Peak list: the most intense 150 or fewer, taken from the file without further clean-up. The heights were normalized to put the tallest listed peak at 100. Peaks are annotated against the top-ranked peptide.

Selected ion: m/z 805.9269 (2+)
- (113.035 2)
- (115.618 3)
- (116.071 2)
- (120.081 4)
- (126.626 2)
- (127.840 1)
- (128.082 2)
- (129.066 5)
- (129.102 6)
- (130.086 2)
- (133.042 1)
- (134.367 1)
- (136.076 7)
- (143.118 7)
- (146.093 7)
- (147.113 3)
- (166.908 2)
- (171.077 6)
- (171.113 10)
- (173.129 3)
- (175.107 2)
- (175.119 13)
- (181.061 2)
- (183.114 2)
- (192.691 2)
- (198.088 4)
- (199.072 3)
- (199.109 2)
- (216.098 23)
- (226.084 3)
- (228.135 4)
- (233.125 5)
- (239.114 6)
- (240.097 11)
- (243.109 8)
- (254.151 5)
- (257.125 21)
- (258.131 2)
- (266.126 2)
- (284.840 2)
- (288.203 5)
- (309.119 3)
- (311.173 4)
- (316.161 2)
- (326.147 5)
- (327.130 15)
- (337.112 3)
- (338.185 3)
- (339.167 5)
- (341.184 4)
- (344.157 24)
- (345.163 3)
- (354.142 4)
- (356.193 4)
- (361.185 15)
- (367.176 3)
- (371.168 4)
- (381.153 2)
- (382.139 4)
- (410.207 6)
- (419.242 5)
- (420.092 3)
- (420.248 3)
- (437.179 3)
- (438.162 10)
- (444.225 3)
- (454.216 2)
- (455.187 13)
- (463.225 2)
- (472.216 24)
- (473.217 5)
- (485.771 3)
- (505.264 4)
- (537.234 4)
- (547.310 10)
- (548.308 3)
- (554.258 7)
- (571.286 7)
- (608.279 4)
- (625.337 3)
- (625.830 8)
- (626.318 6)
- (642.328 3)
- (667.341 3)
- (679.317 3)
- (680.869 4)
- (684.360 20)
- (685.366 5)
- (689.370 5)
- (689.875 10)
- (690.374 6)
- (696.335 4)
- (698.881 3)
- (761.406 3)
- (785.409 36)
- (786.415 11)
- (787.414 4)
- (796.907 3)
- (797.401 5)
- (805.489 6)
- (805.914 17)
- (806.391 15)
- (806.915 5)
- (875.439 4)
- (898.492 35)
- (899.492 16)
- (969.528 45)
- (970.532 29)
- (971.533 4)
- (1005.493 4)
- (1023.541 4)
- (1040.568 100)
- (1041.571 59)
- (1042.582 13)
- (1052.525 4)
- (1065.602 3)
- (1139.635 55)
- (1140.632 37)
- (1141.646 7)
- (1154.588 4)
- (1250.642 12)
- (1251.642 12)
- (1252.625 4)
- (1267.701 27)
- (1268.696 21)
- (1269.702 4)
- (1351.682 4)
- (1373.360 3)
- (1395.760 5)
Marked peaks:
ion	m/z
y1	175.119
y2	288.203
y3	419.242
y4	547.310
y5	684.360
y6	785.409
y7	898.492
y8	969.528
y9	1040.568
y10	1139.635
y11	1267.701
y12	1395.760
b2	216.098
b3	344.157
b4	472.216
b5	571.286
b6	642.328
y5-NH3	667.341
y9-NH3	1023.541
y11-H2O²⁺	625.337
y11-NH3²⁺	625.830
y12-H2O²⁺	689.370
y12-NH3²⁺	689.875
b2-H2O	198.088
b2-NH3	199.072
b3-H2O	326.147
b3-NH3	327.130
b4-NH3	455.187
b5-NH3	554.258
b7-NH3	696.335
a3	316.161
internal VA-CO	143.118
internal VA	171.113
internal QV	228.135
internal TH	239.114
internal NQ	243.109
internal QQ	257.125
internal HQ	266.126
internal QQV	356.193
internal THQ	367.176
internal NQQ	371.168
internal QQ M+1	258.131
b3 M+1	345.163
y3 M+1	420.248
b4 M+1	473.217
y4 M+1	548.308
y5 M+1	685.366
y12-NH3²⁺ M+1	690.374
y6 M+1	786.415
y6 M+2	787.414
y7 M+1	899.492
y8 M+1	970.532
y8 M+2	971.533
y9 M+1	1041.571
y9 M+2	1042.582
y10 M+1	1140.632
y11 M+1	1268.696
y11 M+2	1269.702
Candidate peptides:
* TNQQVAALTHQMIR: 0.99
Mods: none
Monoisotopic mass: 1609.8359 Da
Precursor error: +2.1 ppm
Intensity explained: 72%
Bonds covered: 12 of 13
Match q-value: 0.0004
Order not shown by the fragments: T1-N2

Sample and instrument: Protease used: trypsin. Fragmentation method: HCD.